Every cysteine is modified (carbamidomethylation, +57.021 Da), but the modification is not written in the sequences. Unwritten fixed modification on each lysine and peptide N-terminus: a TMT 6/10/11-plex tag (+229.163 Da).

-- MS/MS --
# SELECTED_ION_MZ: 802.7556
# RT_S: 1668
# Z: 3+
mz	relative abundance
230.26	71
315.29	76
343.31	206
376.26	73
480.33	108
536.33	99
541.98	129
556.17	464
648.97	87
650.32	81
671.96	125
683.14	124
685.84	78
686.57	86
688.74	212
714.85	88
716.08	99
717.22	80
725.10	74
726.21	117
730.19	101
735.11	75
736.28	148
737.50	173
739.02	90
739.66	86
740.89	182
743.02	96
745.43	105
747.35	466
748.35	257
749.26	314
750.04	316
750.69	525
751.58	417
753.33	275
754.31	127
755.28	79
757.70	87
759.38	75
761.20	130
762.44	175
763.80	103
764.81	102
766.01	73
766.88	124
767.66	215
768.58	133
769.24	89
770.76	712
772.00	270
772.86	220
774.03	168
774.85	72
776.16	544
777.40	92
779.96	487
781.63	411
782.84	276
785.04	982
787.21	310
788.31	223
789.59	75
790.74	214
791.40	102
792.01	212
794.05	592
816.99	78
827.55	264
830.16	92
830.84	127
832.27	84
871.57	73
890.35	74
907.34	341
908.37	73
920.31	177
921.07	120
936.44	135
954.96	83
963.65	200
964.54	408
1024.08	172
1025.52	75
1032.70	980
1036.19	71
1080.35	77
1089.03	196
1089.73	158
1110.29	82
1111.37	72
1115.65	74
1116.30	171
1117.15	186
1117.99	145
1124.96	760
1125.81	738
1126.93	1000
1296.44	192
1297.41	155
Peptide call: IHSGEKPYECPNCK (near certain)
Modified residues: only the fixed ones | Chemical formula: C96[13C]12H171N24[15N]3O30S2 | Precursor mass error: +0.4 ppm | Matched intensity: 25% | Backbone bonds with an ion: 11 of 13 | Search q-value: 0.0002 | Residues whose order the peaks leave open: G4-E5, P7-Y8
What each peak is: 315.29: a1, 343.31: b1, 376.26: y1, 480.33: b2, 536.33: y2, 556.17: b6(2+), 648.97: y8(2+), 650.32: y3, 685.84: b8(2+), 747.35: y4, 748.35: y4 M+1, 750.69: b9(2+), 753.33: b5, 754.31: b5 M+1, 827.55: y9(2+), 830.84: b10(2+), 890.35: y5-NH3, 907.34: y5, 908.37: y5 M+1, 920.31: y11(2+), 1032.70: y13(2+), 1296.44: y8, 1297.41: y8 M+1

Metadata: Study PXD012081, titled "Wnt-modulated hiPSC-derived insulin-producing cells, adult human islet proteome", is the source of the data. Taxon: Homo sapiens. Recorded for this sample: run type: fraction series; material: hiPSC-derived pancreatic endocrine cells and adult pancreatic islets (mixed in TMT pool); extract: basic pH reversed-phase peptide fraction. The peptides result from digestion with trypsin. Fragmentation: CID; instrument: Orbitrap Fusion. MS2 resolution: low (0.5 m/z tolerance).